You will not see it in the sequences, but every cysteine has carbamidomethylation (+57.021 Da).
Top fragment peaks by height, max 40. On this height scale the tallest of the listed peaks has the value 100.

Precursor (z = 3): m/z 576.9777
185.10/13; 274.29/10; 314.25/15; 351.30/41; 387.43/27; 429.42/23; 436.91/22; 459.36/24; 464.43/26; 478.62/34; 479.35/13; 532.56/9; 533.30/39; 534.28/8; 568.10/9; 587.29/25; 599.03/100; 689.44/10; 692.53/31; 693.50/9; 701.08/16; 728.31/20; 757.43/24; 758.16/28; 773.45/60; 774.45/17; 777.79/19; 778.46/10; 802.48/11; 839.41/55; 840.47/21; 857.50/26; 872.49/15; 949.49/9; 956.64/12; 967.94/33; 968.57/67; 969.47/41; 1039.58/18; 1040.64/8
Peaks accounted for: 599.03 y10²⁺, 773.45 y6, 533.30 b5, 478.62 b9²⁺, 387.43 y6²⁺, 857.50 b8, 587.29 y5, 757.43 y13²⁺, 459.36 y4, 429.42 b8²⁺, 436.91 y7²⁺, 728.31 b13²⁺, 774.45 y6 13C, 701.08 y12²⁺, 872.49 y7, 956.64 b9, 274.29 y2, 534.28 b5 13C
Candidates:
  SQLGFPQVVWQNAVR - very strong, 99%
Mass error: +0.3 ppm; Share of listed intensity explained: 50%; Bond coverage: 8 of 14; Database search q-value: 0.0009; Order not fixed by the main ion series: S1-Q2, G4-F5, P6-V8, N12-A13, V14-R15

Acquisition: The study covers Synechococcus sp. and Picosynechococcus sp. PCC 7002. Recorded for this sample: strain: PCC 7002; material: cells; medium: A+ medium, 37 °C, continuous light; treatment: biotin-phenol 2.5 mM 30 min then H2O2 10 mM 1 min (APEX2 labelling); extract: streptavidin enrichment of biotinylated proteins, on-bead trypsin digest. Enzymatic digestion was performed using trypsin. Tandem mass spectra were obtained on Q Exactive HF-X. MS2 resolution: low (0.5 m/z tolerance).